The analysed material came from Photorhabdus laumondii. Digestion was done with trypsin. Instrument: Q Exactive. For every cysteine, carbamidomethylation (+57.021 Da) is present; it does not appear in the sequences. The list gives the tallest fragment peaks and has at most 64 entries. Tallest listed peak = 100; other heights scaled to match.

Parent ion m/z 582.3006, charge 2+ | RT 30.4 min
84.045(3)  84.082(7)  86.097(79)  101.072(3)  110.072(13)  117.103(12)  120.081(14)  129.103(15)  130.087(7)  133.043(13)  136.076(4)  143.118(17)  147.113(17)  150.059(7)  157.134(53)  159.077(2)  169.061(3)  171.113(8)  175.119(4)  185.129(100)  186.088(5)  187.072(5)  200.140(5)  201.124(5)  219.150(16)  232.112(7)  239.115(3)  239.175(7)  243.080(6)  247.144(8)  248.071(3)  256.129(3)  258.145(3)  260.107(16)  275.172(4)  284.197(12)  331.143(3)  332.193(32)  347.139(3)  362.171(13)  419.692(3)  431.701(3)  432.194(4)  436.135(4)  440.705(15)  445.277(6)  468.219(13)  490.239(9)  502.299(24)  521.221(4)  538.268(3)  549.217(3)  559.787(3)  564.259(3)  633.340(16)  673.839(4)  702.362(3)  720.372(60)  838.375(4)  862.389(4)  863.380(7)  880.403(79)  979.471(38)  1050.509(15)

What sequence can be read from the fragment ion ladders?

Precursor neutral mass is 1162.587 Da (m/z 582.3006, charge state 2+).

y ions read from the C-terminal end; the starting point is water plus a proton (19.018):
y1 147.113: +128.095 = K
y2 275.172: +128.059 = Q
y3 332.193: +57.021 = G
y4 445.277: +113.084 = L/I
y5 502.299: +57.022 = G
y6 633.340: +131.041 = M
y7 720.372: +87.032 = S
y8 880.403: +160.031 = C(+57.02)
y9 979.471: +99.068 = V
y10 1050.509: +71.038 = A
Subtracting the last y ion from MH+: 113.08 = L/I

From the N-terminus, the b series, with one proton (1.007) as its origin:
b2 185.129: +184.122 = possibly A + L/I (order not shown)
b3 284.197: +99.068 = V

The matching peptide is LAVCSMGIGQK; 1162.584 Da is its calculated mass. The masses do not tell L from I, so that choice is not read from the ladders.

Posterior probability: 0.99
Fragment assignments:
* 84.045 = Imm-Q-NH3
* 84.082 = Imm-K-NH3
* 86.097 = Imm-L/I
* 101.072 = Imm-Q
* 129.103 = y1-H2O
* 130.087 = y1-NH3
* 133.043 = Imm-C(cam)
* 143.118 = internal-AV-CO
* 147.113 = y1
* 157.134 = a2
* 171.113 = internal-AV
* 185.129 = b2
* 186.088 = internal-GQ
* 232.112 = internal-VC-CO
* 248.071 = internal-CS
* 258.145 = y2-NH3
* 260.107 = internal-VC
* 275.172 = y2
* 284.197 = b3
* 331.143 = internal-AVC
* 332.193 = y3
* 347.139 = internal-VCS
* 431.701 = y8-H2O++
* 432.194 = y8-NH3++
* 436.135 = internal-CSMG
* 440.705 = y8++
* 445.277 = y4
* 490.239 = y9++
* 502.299 = y5
* 633.340 = y6
* 702.362 = y7-H2O
* 720.372 = y7
* 862.389 = y8-H2O
* 863.380 = y8-NH3
* 880.403 = y8
* 979.471 = y9
* 1050.509 = y10